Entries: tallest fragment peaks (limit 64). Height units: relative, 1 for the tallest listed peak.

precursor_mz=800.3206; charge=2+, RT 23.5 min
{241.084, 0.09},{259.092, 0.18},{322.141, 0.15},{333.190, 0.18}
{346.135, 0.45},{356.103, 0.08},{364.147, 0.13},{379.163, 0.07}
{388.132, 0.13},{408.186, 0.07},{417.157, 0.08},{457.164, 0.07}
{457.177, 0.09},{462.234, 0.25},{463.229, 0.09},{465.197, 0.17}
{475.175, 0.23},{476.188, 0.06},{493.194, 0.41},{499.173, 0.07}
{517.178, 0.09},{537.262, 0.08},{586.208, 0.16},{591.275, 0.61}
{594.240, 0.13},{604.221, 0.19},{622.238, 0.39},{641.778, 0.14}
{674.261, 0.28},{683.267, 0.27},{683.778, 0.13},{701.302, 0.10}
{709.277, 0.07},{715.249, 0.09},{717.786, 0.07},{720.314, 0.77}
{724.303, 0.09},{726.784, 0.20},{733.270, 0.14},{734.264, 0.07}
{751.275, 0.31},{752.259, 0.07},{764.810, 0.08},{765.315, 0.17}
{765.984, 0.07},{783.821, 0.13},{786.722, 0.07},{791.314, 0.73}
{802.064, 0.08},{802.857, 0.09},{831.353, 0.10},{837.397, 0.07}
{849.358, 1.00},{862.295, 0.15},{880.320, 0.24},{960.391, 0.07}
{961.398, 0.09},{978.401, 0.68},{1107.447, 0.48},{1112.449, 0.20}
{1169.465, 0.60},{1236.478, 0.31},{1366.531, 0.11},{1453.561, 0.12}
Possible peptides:
- FSEEEEEEEESAR (99%)
PTMs: none; Molecular formula: C64H94N16O32; Monoisotopic mass: 1598.6220 Da; Mass error: +2.9 ppm; Explained intensity: 71%; Bond coverage: 10 of 12; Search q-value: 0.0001
Peak assignments: int. EE-H2O (241.08), int. EE (259.09), y3 (333.19), b3-H2O (346.14), b3 (364.15), int. EEE (388.13), y4 (462.23), a4 (465.20), b4-H2O (475.18), b4 (493.19), int. EEEE (517.18), y5 (591.28), a5 (594.24), b5-H2O (604.22), b5 (622.24), y11-H2O++ (674.26), y11++ (683.27), y12-H2O++ (717.79), y6 (720.31), y12++ (726.78), b6-H2O (733.27), b6 (751.28), p-H2O++ (791.31), y7-H2O (831.35), y7 (849.36), b7 (880.32), y8-H2O (960.39), y8 (978.40), y9 (1107.45), y10 (1236.48)

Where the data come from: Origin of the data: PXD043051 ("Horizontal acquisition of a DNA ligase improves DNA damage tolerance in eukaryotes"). organism=Adineta vaga. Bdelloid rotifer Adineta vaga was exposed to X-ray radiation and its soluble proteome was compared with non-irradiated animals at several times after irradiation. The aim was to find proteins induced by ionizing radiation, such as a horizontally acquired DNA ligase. Conditions of this sample: material: whole animal soluble protein extract. Peptides were generated by digestion with trypsin. Spectrometer: timsTOF Pro.